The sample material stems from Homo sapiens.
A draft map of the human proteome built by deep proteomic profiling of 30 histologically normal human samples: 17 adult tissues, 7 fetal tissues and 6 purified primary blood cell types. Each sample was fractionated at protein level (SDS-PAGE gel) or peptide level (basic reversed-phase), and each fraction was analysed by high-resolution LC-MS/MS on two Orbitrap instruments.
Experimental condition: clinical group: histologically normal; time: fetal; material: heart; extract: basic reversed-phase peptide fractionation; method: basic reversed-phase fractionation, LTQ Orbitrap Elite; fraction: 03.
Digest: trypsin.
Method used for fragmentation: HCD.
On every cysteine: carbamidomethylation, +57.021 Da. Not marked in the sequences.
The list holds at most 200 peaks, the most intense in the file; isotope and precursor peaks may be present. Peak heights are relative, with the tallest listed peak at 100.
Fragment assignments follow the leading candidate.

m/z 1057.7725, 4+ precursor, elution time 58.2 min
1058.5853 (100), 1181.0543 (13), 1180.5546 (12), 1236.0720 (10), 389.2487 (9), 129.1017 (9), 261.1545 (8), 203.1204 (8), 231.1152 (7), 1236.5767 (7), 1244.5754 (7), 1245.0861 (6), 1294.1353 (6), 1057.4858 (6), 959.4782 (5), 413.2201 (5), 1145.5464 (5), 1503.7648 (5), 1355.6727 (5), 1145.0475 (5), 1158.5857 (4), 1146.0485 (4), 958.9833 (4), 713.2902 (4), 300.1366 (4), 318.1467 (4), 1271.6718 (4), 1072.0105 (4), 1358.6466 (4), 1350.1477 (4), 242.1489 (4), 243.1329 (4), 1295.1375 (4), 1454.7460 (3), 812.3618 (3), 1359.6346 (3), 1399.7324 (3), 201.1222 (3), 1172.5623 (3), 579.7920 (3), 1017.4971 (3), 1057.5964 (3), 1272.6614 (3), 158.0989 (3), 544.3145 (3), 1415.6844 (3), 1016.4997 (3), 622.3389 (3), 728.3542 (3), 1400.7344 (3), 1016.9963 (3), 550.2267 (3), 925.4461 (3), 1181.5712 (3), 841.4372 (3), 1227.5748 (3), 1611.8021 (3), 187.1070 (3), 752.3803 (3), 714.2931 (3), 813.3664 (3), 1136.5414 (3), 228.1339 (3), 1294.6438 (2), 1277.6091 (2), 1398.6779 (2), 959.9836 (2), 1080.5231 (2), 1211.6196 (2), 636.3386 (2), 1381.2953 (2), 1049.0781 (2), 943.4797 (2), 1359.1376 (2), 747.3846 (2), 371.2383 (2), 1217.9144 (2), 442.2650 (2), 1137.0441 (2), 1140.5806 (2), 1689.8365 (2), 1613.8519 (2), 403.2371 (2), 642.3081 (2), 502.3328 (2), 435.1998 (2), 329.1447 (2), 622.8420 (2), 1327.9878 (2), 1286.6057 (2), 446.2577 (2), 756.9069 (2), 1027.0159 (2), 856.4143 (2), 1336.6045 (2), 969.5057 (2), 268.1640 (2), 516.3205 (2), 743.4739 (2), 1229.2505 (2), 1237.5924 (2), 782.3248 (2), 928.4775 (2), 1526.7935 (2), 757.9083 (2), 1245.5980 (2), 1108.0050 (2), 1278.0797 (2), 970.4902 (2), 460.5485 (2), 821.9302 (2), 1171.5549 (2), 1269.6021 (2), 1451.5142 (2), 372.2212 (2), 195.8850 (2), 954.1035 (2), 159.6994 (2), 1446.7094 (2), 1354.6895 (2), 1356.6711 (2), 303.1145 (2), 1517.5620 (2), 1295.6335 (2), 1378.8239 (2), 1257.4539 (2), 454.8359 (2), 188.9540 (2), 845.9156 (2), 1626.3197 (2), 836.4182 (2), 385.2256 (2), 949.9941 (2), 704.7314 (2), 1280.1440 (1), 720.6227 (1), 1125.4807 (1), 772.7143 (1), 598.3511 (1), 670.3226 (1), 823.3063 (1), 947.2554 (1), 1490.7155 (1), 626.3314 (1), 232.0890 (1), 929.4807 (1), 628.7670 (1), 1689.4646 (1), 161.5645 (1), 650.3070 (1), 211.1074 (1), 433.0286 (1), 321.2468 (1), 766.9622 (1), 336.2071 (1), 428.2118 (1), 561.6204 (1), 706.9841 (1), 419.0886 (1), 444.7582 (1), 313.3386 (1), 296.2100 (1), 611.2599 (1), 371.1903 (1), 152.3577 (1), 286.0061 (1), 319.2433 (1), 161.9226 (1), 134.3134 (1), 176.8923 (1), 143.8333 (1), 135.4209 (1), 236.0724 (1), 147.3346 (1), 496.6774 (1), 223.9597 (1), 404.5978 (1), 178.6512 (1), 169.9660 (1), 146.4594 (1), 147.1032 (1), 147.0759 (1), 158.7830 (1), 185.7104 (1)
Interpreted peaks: 129.10 is y1-H2O, 187.11 is int(VS), 201.12 is int(SL), 203.12 is a2, 228.13 is int(VQ), 231.12 is b2, 242.15 is int(LQ), 243.13 is int(LQ[+0.9840]), 261.15 is y2, 300.14 is b3-H2O, 318.15 is b3, 329.14 is int(QAE), 371.19 is int(LQE), 371.24 is y3-H2O, 372.22 is y3-NH3, 389.25 is y3, 413.22 is b4-H2O, 428.21 is int(Q[+0.9840]VQA), 442.27 is int(SLLQ), 502.33 is y4, 516.32 is a5, 544.31 is b5, 579.79 is b10^2, 636.34 is b11^2, 743.47 is y6, 752.38 is y12^2, 756.91 is b13^2, 836.42 is y14-H2O^2, 958.98 is y16^2, 959.48 is y16^2+i, 959.98 is y16^2+2i, 1016.50 is y17^2, 1017.00 is y17^2+i, 1017.50 is y17^2+2i, 1072.01 is y18-NH3^2, 1080.52 is y18^2, 1136.54 is y19-NH3^2, 1137.04 is y19-NH3^2+i, 1140.58 is b10-H2O, 1145.05 is y19^2, 1145.55 is y19^2+i, 1146.05 is y19^2+2i, 1158.59 is b10, 1171.55 is y20-H2O^2, 1180.55 is y20^2, 1181.05 is y20^2+i, 1236.07 is y21-NH3^2, 1236.58 is y21-NH3^2+i, 1244.58 is y21^2, 1245.09 is y21^2+i, 1245.60 is y21^2+2i, 1271.67 is b11, 1294.14 is y22^2, 1294.64 is y22^2+i, 1295.14 is y22^2+2i, 1295.63 is y22^2+3i, 1350.15 is y23-NH3^2, 1358.65 is y23^2, 1359.14 is y23^2+i, 1359.63 is y23^2+2i, 1398.68 is b25^2, 1399.73 is b12, 1400.73 is b12+i, 1415.68 is y11-NH3, 1503.76 is y12, 1689.84 is y14
What it could be:
  MVSLLQEKNDLQLQ[+0.9840]VQAEQDNLADAEERCDQLIKNK [0.75]
  MVSLLQEKNDLQLQVQAEQDNLADAEERCDQLIKNK at M+1 [0.20]
Protein: Myosin-7 (MYH7, P12883)
Protein positions: 877-912
Protein's organism: Homo sapiens
Observed mass: 4227.061 Da